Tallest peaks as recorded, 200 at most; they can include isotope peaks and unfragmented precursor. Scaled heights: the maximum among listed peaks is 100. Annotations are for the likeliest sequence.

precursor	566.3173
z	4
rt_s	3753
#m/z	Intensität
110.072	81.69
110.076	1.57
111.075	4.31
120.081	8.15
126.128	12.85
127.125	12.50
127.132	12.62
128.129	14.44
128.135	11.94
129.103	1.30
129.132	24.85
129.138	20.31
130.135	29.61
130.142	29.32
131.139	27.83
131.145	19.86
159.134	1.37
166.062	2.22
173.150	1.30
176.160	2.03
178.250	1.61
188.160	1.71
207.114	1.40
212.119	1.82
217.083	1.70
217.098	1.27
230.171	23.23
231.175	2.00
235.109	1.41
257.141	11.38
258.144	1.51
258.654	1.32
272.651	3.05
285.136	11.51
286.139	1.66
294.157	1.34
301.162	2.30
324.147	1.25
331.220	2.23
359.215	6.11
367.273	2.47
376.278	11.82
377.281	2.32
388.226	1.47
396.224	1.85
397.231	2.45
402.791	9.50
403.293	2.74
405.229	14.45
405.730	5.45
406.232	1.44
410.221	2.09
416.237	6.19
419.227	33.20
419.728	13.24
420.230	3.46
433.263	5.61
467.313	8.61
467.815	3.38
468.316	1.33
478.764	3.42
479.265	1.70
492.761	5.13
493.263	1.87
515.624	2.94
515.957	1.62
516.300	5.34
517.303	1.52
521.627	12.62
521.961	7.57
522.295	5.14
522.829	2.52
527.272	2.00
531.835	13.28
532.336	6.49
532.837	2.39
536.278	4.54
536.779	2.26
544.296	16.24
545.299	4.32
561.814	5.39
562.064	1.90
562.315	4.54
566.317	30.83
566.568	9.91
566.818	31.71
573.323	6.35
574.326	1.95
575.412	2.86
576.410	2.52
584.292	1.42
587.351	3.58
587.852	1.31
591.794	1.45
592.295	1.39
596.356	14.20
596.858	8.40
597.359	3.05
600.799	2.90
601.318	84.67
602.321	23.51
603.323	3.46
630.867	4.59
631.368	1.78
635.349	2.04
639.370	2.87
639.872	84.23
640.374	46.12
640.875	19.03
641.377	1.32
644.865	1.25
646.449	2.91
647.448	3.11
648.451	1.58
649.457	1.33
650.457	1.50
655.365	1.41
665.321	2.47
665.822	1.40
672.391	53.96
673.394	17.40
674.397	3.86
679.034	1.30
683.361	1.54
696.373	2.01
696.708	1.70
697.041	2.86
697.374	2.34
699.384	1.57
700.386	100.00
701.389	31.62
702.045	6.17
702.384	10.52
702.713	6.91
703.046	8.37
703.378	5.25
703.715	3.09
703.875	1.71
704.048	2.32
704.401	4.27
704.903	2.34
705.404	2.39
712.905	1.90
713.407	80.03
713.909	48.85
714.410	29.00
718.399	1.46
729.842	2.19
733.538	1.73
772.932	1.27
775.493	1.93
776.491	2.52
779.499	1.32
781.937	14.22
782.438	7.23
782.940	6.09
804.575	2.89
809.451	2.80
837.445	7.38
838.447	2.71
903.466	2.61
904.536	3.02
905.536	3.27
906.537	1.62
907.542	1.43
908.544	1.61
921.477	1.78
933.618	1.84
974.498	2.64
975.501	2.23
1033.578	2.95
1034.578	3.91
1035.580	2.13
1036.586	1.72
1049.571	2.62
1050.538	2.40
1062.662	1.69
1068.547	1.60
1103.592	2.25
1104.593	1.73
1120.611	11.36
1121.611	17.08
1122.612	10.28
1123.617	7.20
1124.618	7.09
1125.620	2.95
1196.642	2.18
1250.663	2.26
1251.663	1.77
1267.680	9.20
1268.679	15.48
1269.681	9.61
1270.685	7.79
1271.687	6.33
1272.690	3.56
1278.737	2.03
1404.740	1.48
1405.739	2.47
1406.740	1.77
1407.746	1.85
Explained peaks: 376.28 y1, 733.54 y2, 367.27 y2++, 804.58 y3, 402.79 y3++, 933.62 y4, 467.31 y4++, 1062.66 y5, 531.84 y5++, 596.36 y6++, 1278.74 y7, 639.87 y7++, 713.41 y8++, 781.94 y9++, 521.63 y9+++, 635.35 y13+++, 359.22 b1, 416.24 b2, 544.30 b3, 601.32 b4, 700.39 b5, 837.45 b6, 419.23 b6++, 492.76 b7++, 536.28 b8++, 600.80 b9++, 665.32 b10++, 729.84 b11++, 522.83 y5-H2O++, 587.35 y6-H2O++, 630.87 y7-H2O++, 704.40 y8-H2O++, 772.93 y9-H2O++, 527.27 b3-NH3, 584.29 b4-NH3, 683.36 b5-NH3, 410.22 b6-H2O++, 591.79 b9-H2O++, 331.22 a1, 516.30 a3, 573.32 a4, 672.39 a5, 809.45 a6, 561.81 precursor-H2O++++, 562.06 precursor-NH3++++, 566.32 precursor++++, 207.11 int FS-CO, 217.08 int SE, 217.10 int FS-H2O, 235.11 int FS, 257.14 int HF-CO, 285.14 int HF, 294.16 int GVH, 110.07 imm(H), 120.08 imm(F), 230.17 tag ion, 126.13 reporter ion, 127.13 reporter ion, 127.13 reporter ion, 128.13 reporter ion, 128.14 reporter ion, 129.13 reporter ion, 129.14 reporter ion, 130.14 reporter ion, 130.14 reporter ion, 131.14 reporter ion, 131.15 reporter ion, 111.08 imm(H) isotope, 231.18 tag ion isotope, 258.14 int HF-CO isotope, 286.14 int HF isotope, 377.28 y1 isotope, 403.29 y3++ isotope, 419.73 b6++ isotope, 420.23 b6++ 2nd isotope, 467.82 y4++ isotope, 468.32 y4++ 2nd isotope, 493.26 b7++ isotope, 517.30 a3 isotope, 521.96 y9+++ isotope, 522.30 y9+++ 2nd isotope, 532.34 y5++ isotope, 532.84 y5++ 2nd isotope, 536.78 b8++ isotope, 545.30 b3 isotope, 562.32 precursor-NH3++++ isotope, 566.57 precursor++++ isotope, 574.33 a4 isotope, 587.85 y6-H2O++ isotope, 592.30 b9-H2O++ isotope, 596.86 y6++ isotope, 597.36 y6++ 2nd isotope, 602.32 b4 isotope, 603.32 b4 2nd isotope, 631.37 y7-H2O++ isotope, 640.37 y7++ isotope, 640.88 y7++ 2nd isotope, 641.38 y7++ 3rd isotope, 665.82 b10++ isotope, 673.39 a5 isotope, 674.40 a5 2nd isotope, 701.39 b5 isotope, 704.90 y8-H2O++ isotope, 705.40 y8-H2O++ 2nd isotope, 713.91 y8++ isotope, 714.41 y8++ 2nd isotope, 782.44 y9++ isotope, 782.94 y9++ 2nd isotope, 838.45 b6 isotope
Best hit: [TMT6plex]-EGQGVHFSEEEAK[TMT6plex]K[TMT6plex] (0.99)
PTMs: a TMT 6/10/11-plex tag on the N-terminus, a TMT 6/10/11-plex tag on K13 and a TMT 6/10/11-plex tag on K14 | Share of listed intensity explained: 80% | Bond coverage: 13 of 13 | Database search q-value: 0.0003 | Neutral mass: 2261.240 Da

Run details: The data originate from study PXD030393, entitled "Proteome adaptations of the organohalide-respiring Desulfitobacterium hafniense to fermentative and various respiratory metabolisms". The biological source of the sample is Desulfitobacterium hafniense DCB-2. Sample conditions: strain: DCB-2; material: cells; extract: OFF-Gel peptide fraction; fraction: 03. Protease used: trypsin. How were the spectra acquired? On Orbitrap Fusion Lumos, using HCD.